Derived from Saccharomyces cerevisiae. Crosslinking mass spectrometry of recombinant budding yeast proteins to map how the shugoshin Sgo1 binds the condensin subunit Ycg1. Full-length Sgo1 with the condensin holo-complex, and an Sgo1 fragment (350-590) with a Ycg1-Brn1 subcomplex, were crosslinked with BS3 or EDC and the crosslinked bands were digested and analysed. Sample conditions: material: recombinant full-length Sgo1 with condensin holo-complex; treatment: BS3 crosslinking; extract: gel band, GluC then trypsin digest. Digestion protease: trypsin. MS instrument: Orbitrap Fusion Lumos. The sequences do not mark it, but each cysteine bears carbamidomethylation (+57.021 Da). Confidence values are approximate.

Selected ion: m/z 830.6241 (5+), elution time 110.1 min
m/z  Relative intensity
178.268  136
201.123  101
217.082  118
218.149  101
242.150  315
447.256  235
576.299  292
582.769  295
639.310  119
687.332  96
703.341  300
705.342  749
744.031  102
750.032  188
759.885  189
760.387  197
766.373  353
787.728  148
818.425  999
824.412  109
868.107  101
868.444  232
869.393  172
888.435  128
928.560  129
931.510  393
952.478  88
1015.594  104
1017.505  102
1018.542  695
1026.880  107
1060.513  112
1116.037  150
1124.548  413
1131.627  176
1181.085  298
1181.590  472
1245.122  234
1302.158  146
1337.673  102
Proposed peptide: HEKELEPWDLQLQEKESQIQLAESELSLLEETQAK (prob. 99%)
Modified residues: none
Elemental formula: C181H290N46O65
Calculated monoisotopic mass: 4148.0801 Da
Error: +1.0 ppm
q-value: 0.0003
From protein: Structural maintenance of chromosomes protein 4 (SMC4, Q12267)
Location: 554-588
Residues the ladder does not order: H1-E6, P7-D9, Q13-E14, E16-S17, A22-E25, T32-Q33, A34-K35
Annotation: y2-NH3 201.123; int. ES 217.082; y2 218.149; int. LQ 242.150; y4 447.256; y5 576.299; b9++ 582.769; b10++ 639.310; y6-H2O 687.332; b11++ 703.341; y6 705.342; b18+++ 750.032; b12++ 759.885; b12++ isotope 760.387; b6 766.373; b19+++ 787.728; y7 818.425; b21+++ 868.107; b21+++ isotope 868.444; b14++ 888.435; y8 931.510; b15++ 952.478; y9 1018.542; b17++ 1060.513; b18-NH3++ 1116.037; b18++ 1124.548; y10 1131.627; b19++ 1181.085; b19++ isotope 1181.590; b20++ 1245.122